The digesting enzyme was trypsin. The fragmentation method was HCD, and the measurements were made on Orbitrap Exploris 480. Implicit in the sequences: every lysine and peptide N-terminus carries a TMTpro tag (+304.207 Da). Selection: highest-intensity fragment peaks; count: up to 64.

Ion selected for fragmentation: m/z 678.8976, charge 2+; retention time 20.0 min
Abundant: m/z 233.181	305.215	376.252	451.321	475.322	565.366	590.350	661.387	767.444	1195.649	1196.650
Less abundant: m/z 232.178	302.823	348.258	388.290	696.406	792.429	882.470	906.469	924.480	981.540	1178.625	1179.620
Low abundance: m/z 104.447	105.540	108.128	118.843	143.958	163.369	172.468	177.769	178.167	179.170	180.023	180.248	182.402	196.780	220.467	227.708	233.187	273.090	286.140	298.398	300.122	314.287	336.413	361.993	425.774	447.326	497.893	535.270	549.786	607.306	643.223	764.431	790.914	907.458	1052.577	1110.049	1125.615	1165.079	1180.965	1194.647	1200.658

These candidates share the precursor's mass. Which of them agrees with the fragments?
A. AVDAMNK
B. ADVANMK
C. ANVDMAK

A

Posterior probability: 99%
Annotated peaks: y1 = 451.321; y2 = 565.366; y3 = 696.406; y4 = 767.444; y5 = 882.470; y6 = 981.540; b1 = 376.252; b2 = 475.322; b3 = 590.350; b4 = 661.387; b5 = 792.429; b6 = 906.469; a1 = 348.258; a2 = 447.326; a5 = 764.431; int. VDA = 286.140; tag ion = 305.215